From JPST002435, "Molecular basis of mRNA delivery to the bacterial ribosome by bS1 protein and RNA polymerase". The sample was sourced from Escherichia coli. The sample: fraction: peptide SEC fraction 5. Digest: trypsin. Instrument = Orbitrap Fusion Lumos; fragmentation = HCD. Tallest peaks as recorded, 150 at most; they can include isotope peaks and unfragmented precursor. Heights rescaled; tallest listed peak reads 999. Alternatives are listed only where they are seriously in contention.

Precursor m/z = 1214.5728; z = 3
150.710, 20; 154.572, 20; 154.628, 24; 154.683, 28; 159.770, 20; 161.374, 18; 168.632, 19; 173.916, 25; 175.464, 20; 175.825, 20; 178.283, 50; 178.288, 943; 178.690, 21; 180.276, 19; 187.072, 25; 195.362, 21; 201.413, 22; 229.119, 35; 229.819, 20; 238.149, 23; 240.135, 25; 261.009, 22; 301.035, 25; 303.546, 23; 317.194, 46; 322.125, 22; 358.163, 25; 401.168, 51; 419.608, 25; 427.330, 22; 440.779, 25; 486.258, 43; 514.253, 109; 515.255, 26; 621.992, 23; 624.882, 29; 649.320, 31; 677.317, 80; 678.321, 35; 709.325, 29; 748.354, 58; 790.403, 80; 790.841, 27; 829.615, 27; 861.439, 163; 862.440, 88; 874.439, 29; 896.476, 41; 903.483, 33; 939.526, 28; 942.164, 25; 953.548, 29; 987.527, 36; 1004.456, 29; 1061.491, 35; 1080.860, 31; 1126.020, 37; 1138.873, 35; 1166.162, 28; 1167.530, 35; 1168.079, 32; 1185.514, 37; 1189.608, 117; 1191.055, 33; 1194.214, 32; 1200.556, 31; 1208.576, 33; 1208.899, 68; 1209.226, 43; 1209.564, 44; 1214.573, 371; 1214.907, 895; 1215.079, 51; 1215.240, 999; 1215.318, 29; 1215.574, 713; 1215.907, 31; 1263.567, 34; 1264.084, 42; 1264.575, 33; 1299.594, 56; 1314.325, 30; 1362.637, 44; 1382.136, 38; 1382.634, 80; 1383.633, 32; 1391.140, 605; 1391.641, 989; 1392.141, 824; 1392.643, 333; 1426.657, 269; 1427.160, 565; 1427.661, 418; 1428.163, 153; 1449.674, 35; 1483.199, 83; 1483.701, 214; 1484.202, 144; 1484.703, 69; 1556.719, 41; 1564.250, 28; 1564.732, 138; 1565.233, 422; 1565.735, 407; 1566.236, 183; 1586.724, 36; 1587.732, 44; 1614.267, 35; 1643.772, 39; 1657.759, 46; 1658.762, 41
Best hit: LDEGVYLAPSAFEAGFMSVAHSMEDINNTIDAAR (confidence 90%)
PTMs: none
Calculated mass: 3640.6814 Da
Precursor error: +4.2 ppm
Bond coverage: 16 of 33
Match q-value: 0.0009
Protein match: Glutamate-1-semialdehyde 2,1-aminomutase (hemL, Q8X4V5)
Species: Escherichia coli
Specificity: one end was not made by the enzyme
Annotation:
y3 317.19
y8 874.44
y9 987.53
y12 1362.64
y13 1449.67
y14 1586.72
y15 1657.76
y19 2+ 1061.49
y23 2+ 1263.57
y26 2+ 1391.14
y27 2+ 1426.66
y28 2+ 1483.20
y29 2+ 1564.73
y30 2+ 1614.27
b2 229.12
b3 358.16
b5 514.25
b6 677.32
b7 790.40
b8 861.44
y26-H2O 2+ 1382.14
y26-NH3 2+ 1382.63
a5 486.26
a6 649.32
parent-H2O 3+ 1208.58
parent 3+ 1214.57
internal-DEGV 401.17
b5 isotope 515.26
b6 isotope 678.32
b8 isotope 862.44
parent 3+ isotope 1214.91
parent 3+ 2nd isotope 1215.24
parent 3+ 3rd isotope 1215.57
y26 2+ isotope 1391.64
y26 2+ 2nd isotope 1392.14
y26 2+ 3rd isotope 1392.64
y27 2+ isotope 1427.16
y27 2+ 2nd isotope 1427.66
y27 2+ 3rd isotope 1428.16
y28 2+ isotope 1483.70
y28 2+ 2nd isotope 1484.20
y28 2+ 3rd isotope 1484.70
y29 2+ isotope 1565.23
y29 2+ 2nd isotope 1565.74
y29 2+ 3rd isotope 1566.24
y14 isotope 1587.73
y15 isotope 1658.76